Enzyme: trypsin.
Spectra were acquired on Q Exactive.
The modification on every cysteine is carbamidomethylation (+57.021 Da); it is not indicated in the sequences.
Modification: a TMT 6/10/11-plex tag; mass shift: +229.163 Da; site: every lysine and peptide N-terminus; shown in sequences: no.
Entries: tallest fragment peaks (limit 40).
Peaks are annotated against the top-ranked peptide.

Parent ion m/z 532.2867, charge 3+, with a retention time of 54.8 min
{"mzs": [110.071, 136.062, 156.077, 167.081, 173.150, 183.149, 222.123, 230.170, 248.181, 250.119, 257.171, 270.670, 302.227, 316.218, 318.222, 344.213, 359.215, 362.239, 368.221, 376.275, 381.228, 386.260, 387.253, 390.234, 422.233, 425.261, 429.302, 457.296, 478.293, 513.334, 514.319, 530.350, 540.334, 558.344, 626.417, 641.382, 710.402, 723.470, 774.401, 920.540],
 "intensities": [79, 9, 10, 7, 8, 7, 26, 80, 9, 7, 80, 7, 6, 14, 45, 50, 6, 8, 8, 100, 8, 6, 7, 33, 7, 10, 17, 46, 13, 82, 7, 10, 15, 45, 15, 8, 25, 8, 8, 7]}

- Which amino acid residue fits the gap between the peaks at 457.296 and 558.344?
  The separation is 101.048, consistent with threonine (T) at residue mass 101.048.

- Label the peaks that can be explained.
  110.07 [imm H], 230.17 [intact tag], 257.17 [y(2)²⁺], 316.22 [a(1)], 344.21 [b(1)], 362.24 [y(4)²⁺], 376.28 [y(1)], 429.30 [a(2)], 457.30 [b(2)], 513.33 [y(2)], 530.35 [a(3)], 540.33 [b(3)-H2O], 558.34 [b(3)], 626.42 [y(3)], 641.38 [b(4)-CH4SO], 723.47 [y(4)], 774.40 [b(5)-H3PO4]

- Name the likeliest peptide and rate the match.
  NLTM[Oxidation]S[Phospho]PLHK (prob. 95%)

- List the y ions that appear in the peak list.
  y1, y2, y3 and y4.

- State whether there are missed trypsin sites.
  None were missed.